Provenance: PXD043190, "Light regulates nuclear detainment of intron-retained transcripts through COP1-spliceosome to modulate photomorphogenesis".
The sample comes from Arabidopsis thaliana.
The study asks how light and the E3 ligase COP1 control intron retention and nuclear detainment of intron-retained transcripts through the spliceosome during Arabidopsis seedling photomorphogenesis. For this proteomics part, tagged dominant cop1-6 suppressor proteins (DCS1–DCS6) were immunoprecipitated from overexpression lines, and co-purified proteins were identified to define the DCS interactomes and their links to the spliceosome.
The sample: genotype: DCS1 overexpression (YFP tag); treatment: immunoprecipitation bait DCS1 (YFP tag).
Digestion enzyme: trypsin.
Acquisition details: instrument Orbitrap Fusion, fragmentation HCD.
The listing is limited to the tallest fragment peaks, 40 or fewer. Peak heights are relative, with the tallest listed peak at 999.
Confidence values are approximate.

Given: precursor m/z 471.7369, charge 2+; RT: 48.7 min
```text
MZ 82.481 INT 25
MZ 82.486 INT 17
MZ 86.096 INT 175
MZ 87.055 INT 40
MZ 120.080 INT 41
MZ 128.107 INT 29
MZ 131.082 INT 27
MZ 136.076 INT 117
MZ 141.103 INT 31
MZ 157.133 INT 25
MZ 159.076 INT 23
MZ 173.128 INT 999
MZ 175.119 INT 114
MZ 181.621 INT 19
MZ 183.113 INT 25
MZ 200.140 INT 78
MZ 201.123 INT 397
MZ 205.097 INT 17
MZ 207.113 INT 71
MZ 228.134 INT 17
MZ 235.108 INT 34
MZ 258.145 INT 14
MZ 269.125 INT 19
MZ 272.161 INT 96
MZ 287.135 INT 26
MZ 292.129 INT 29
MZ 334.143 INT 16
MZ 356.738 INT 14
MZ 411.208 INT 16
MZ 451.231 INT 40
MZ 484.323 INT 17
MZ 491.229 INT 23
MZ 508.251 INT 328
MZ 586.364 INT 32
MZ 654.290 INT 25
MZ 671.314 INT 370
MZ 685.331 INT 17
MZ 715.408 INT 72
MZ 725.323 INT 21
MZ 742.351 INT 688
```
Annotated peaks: 175.119 y1 +R | 451.231 y3 +FE | 508.251 y4 +G | 671.314 y5 +Y | 742.351 y6 +A | 201.123 b2 +SL | 272.161 b3 +A | 287.135 y2-17 | 491.229 y4-17 | 654.290 y5-17 | 725.323 y6-17 | 183.113 b2-18 | 173.128 a2 | 205.097 int. GF | 207.113 int. AY-28 | 235.108 int. AY | 292.129 int. AYG | 86.096 immonium L/I | 120.080 immonium F | 136.076 immonium Y
Peptide candidates:
1. SLAYGFER (99%)
PTMs: none; Calculated mass: 941.4607 Da; Intensity explained: 87%; Precursor neutral mass: 941.459 Da; Order taken from the database: S1-L2, F6-E7